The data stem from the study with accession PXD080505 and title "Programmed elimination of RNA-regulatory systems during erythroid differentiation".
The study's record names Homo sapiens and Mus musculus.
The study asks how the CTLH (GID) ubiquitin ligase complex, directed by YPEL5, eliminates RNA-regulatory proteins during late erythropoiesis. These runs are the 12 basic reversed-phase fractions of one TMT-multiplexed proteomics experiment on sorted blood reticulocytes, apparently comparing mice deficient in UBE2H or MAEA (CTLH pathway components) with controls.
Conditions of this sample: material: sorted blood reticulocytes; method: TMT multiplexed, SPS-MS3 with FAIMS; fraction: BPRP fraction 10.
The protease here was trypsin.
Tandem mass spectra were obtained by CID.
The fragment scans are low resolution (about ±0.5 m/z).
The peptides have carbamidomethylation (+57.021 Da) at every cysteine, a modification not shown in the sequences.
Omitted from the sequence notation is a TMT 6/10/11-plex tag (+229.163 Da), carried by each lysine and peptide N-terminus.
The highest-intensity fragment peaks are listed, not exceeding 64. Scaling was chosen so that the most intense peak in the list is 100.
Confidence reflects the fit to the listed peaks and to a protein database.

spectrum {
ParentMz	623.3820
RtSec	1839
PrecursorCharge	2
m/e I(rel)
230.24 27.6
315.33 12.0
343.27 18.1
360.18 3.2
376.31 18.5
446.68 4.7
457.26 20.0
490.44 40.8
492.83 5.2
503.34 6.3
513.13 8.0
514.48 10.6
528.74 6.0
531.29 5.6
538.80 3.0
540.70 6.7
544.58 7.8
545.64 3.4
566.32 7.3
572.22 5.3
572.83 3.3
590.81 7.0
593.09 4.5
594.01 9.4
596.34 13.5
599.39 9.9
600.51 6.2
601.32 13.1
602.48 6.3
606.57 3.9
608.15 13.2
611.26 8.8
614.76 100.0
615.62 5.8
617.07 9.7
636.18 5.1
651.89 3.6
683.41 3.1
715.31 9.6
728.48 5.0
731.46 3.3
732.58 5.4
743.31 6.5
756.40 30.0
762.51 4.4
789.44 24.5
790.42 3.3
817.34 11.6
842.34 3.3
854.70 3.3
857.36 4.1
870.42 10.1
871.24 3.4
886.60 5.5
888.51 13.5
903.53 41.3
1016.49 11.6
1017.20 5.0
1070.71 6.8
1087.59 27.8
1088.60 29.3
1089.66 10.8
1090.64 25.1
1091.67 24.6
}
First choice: LNGLENK
How sure: good
Mods: only the fixed ones; Monoisotopic mass: 1244.7494 Da; Share of listed intensity explained: 48%; Measured neutral mass: 1244.749 Da; Order not shown by the fragments: L4-E5
Peak identities:
mz,ion
315.33,a1
343.27,b1
376.31,y1
457.26,b2
490.44,y2
514.48,b3
599.39,a4
601.32,y3-H2O
602.48,y3-H2O 13C
614.76,p-H2O++
728.48,a5
732.58,y4
756.40,b5
789.44,y5
790.42,y5 13C
870.42,b6
871.24,b6 13C
903.53,y6